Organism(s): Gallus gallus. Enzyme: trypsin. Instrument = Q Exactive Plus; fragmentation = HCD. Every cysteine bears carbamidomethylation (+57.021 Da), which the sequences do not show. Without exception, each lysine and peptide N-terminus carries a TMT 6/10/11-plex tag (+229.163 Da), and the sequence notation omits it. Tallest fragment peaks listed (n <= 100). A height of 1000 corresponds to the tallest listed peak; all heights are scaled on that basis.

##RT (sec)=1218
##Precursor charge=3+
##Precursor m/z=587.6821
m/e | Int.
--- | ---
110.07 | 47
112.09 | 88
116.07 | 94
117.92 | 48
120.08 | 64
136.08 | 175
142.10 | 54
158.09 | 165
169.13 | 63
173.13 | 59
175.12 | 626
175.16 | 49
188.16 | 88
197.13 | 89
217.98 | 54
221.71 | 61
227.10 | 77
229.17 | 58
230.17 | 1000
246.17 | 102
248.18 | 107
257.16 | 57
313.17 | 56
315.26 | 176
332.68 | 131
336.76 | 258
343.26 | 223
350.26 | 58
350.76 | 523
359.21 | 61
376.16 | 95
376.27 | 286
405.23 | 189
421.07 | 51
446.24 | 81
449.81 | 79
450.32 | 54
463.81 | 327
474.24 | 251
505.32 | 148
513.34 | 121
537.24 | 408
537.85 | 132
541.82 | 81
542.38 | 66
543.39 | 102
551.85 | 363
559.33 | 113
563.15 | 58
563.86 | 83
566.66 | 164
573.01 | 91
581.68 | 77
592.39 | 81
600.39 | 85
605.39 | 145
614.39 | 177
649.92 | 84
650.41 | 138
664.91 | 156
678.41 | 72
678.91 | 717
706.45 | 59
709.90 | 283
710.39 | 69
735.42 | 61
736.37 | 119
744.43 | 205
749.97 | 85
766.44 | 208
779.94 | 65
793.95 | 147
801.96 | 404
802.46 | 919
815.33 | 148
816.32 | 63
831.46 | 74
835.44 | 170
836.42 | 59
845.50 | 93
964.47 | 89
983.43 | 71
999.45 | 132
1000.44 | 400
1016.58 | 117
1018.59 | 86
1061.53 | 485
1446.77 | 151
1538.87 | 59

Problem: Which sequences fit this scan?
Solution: {"LKPEVTTEMVR": 0.99}

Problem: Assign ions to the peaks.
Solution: 230.17 = cleaved tag | 678.91 = b(8)++ | 175.12 = y(1) | 350.76 = b(2)++ | 1061.53 = y(9) | 463.81 = b(4)++ | 709.90 = y(10)++ | 474.24 = y(8)-NH3++ | 343.26 = b(1) | 744.43 = b(9)++ | 405.23 = y(3) | 614.39 = b(7)++ | 315.26 = a(1) | 835.44 = y(7) | 158.09 = y(1)-NH3 | 793.95 = b(10)++ | 605.39 = b(7)-H2O++ | 513.34 = b(5)++ | 736.37 = y(6) | 964.47 = y(8) | 112.09 = imm. R-NH3 | 563.86 = b(6)++ | 581.68 = precursor-H2O+++ | 735.42 = b(9)-H2O++ | 257.16 = y(2)-NH3

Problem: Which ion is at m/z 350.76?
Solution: It is b(2)++ at m/z 350.76: the first 2 residues (LK), charge 2+.